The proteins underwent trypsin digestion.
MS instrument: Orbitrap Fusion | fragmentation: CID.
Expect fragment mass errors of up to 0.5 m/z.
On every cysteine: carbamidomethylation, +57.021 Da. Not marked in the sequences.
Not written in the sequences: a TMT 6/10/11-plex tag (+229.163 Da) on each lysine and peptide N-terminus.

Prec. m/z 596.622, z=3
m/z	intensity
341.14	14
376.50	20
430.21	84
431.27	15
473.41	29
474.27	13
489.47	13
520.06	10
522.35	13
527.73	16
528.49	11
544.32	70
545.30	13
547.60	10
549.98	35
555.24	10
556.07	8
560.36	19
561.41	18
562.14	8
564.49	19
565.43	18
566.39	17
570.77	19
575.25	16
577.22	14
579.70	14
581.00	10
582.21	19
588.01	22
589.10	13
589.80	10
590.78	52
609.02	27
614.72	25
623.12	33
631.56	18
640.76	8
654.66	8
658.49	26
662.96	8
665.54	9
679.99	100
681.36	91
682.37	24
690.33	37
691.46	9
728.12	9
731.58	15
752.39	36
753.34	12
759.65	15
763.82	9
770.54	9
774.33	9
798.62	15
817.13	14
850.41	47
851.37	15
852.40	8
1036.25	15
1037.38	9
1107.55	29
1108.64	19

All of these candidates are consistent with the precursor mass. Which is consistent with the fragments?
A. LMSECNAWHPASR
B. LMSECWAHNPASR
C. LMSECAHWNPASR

Chosen: B (LMSECWAHNPASR).

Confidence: 0.99
Fragment matches: y6++ 341.14 | y4+ 430.21 | y4+ M+1 431.27 | y5+ 544.32 | y5+ M+1 545.30 | y9++ 549.98 | precursor-H2O+++ 590.78 | b8++ 623.12 | b9++ 679.99 | y6+ 681.36 | y6+ M+1 682.37 | b4+ 690.33 | b4+ M+1 691.46 | y7+ 752.39 | y7+ M+1 753.34 | b11++ 763.82 | b5+ 850.41 | b5+ M+1 851.37 | b7+ 1107.55 | b7+ M+1 1108.64